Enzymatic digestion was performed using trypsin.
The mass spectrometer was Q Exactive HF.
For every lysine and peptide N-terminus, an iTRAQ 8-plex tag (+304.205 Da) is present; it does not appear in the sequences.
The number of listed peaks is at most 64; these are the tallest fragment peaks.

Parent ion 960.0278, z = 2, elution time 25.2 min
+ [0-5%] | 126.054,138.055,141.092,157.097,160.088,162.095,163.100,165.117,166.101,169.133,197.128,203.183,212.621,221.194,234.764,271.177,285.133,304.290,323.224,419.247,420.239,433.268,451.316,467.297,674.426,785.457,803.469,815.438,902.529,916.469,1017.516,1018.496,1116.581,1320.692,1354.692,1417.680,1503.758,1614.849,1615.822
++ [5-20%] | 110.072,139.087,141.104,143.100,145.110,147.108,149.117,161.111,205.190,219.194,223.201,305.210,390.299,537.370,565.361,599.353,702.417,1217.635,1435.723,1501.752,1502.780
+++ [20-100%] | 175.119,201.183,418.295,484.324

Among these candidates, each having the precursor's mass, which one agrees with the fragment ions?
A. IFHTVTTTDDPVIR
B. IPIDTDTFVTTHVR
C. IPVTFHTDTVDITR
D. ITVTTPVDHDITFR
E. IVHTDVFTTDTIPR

Option A. Compare the matched b and y ions: 17 for A, 3 for B, 3 for C, 3 for D and 3 for E.

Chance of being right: 99%
Assignments:
110.072,imm H
169.133,int(PV-CO)
175.119,y1
197.128,int(PV)
271.177,y2-NH3
285.133,int(FH)
305.210,intact tag
390.299,a1
418.295,b1
467.297,y4-NH3
484.324,y4
537.370,a2
565.361,b2
599.353,y5
674.426,a3
702.417,b3
785.457,b4-H2O
803.469,b4
815.438,y7
902.529,b5
916.469,y8
1017.516,y9
1116.581,y10
1217.635,y11
1320.692,b9
1354.692,y12
1435.723,b10
1501.752,y13